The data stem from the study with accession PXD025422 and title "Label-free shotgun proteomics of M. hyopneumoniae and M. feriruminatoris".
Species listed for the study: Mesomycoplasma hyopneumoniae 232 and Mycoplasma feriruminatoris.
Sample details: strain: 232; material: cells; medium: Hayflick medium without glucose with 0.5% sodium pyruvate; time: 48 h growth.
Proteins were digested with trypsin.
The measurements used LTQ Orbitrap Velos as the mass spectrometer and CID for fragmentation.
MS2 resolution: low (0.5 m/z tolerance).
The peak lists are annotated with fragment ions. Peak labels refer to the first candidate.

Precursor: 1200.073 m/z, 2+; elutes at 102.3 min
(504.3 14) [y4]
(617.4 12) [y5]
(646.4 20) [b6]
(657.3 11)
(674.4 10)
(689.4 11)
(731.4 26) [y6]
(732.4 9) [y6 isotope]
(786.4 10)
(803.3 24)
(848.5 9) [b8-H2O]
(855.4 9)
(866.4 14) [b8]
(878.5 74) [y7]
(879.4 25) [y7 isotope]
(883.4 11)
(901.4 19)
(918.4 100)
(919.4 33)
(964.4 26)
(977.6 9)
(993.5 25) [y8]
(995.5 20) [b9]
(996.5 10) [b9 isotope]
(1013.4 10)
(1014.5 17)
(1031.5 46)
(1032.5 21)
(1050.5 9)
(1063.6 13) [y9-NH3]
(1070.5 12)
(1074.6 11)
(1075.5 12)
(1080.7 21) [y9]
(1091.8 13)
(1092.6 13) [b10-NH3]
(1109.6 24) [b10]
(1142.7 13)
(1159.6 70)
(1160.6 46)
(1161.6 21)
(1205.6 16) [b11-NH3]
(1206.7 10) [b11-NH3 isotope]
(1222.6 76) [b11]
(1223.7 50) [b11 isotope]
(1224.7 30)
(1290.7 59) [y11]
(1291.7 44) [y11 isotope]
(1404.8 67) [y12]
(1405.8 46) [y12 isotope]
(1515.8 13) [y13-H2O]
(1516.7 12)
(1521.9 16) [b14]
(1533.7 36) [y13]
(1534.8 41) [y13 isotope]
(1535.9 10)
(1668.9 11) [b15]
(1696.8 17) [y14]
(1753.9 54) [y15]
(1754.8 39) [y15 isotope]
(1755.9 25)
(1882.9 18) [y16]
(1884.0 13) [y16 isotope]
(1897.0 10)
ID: AGLQFEGYENLPSDFNLEDLK (99%)
Chemical formula: C108H159N25O37
Intensity explained: 59%
Backbone bonds with an ion: 13 of 20
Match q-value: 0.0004
Protein: Uncharacterized protein (mhp493, Q600G2)
Species: Mesomycoplasma hyopneumoniae